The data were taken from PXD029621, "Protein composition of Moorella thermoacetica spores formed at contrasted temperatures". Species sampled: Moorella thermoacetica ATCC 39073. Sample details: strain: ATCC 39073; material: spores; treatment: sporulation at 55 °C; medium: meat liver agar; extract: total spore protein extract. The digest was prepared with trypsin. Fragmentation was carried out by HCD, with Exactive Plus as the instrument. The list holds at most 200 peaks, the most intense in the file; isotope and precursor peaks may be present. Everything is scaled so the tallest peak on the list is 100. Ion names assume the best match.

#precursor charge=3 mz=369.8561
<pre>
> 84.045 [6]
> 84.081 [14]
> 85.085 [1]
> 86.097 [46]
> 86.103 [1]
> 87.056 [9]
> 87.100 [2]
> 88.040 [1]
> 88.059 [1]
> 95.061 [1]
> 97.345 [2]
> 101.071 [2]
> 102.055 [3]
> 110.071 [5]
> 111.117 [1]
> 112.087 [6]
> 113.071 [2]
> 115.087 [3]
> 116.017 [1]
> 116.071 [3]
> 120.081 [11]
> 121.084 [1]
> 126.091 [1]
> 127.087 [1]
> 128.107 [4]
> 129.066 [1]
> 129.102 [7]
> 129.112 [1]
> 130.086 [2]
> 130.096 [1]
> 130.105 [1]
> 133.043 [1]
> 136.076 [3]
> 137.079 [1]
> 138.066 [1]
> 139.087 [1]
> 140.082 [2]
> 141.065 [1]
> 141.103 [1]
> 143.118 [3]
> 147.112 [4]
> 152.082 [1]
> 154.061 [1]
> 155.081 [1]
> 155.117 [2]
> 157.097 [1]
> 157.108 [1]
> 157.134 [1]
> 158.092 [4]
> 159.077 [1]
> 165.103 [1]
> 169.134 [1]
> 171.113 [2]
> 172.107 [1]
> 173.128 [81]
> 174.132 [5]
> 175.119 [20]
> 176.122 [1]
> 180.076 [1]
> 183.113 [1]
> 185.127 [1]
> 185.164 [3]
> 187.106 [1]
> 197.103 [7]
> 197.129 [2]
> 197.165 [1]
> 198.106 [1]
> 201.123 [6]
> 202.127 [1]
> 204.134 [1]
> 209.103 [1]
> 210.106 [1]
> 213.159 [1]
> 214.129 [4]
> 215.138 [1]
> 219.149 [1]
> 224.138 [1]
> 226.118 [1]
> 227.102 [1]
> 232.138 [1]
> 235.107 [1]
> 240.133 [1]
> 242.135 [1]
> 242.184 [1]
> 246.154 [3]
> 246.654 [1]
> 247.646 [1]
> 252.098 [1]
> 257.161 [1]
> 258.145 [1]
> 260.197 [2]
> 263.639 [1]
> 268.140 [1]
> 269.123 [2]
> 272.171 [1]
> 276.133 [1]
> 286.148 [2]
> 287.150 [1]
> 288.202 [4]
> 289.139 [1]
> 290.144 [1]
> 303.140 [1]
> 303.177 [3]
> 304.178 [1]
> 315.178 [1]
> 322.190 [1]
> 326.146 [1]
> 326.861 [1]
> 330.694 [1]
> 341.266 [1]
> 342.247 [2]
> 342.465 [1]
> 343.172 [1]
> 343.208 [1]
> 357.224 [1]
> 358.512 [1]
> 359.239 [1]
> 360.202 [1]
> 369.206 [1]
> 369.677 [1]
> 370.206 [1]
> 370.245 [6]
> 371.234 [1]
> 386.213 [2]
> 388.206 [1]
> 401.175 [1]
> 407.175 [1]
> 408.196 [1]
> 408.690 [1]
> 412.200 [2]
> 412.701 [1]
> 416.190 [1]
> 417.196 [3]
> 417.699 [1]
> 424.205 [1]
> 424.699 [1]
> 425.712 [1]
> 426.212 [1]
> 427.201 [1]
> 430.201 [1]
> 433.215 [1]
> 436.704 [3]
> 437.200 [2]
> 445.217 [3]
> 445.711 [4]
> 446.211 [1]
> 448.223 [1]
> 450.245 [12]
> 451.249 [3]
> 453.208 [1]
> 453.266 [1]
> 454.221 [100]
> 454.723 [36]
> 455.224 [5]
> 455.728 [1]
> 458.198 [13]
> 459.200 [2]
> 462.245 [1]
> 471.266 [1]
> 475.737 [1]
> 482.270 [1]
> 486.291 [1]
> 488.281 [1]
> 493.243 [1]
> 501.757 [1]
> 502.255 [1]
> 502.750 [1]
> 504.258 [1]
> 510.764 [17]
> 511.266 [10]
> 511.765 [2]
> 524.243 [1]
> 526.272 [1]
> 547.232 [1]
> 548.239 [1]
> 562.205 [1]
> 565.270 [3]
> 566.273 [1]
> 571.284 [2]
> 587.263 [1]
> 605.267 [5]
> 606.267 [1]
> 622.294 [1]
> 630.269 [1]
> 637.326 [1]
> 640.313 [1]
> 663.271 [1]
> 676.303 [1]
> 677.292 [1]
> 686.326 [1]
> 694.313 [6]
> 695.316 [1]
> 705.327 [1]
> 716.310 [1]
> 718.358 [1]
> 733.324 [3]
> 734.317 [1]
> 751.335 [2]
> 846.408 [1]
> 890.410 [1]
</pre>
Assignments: 175.119: y1 +R; 303.177: y2 +Q; 450.245: y3 +F; 565.270: y4 +D; 694.313: y5 +E; 425.712: y6++ +R; 454.221: y7++ +G; 510.764: y8++ +L; 201.123: b2 +SL; 258.145: b3 +G; 157.108: y1-H2O; 158.092: y1-NH3; 286.148: y2-NH3; 433.215: y3-NH3; 676.303: y5-H2O; 677.292: y5-NH3; 417.196: y6-NH3++; 890.410: y7-NH3; 445.217: y7-H2O++; 445.711: y7-NH3++; 501.757: y8-H2O++; 502.255: y8-NH3++; 183.113: b2-H2O; 240.133: b3-H2O; 173.128: a2; 143.118: int LG-CO; 171.113: int LG; 214.129: int GR; 276.133: int FQ; 343.172: int GRE; 401.175: int RED; 458.198: int GRED; 84.045: Imm-E-H2O; 86.097: Imm-L/I; 88.040: Imm-D; 101.071: Imm-Q; 102.055: Imm-E; 112.087: Imm-R-NH3; 120.081: Imm-F; 129.112: Imm-R; 87.100: Imm-L/I isotope; 121.084: Imm-F isotope; 174.132: a2 isotope; 176.122: y1 isotope; 202.127: b2 isotope; 287.150: y2-NH3 isotope; 304.178: y2 isotope; 417.699: y6-NH3++ isotope; 426.212: y6++ isotope; 446.211: y7-NH3++ isotope; 451.249: y3 isotope; 454.723: y7++ isotope; 455.224: y7++ 2nd isotope; 455.728: y7++ 3rd isotope; 459.200: int GRED isotope; 511.266: y8++ isotope; 511.765: y8++ 2nd isotope; 566.273: y4 isotope; 695.316: y5 isotope
Peptide call: SLGREDFQR (99%)
Theoretical neutral mass: 1106.5469 Da
Precursor error: -0.4 ppm
Matched intensity: 72%
Residues whose order the peaks leave open: none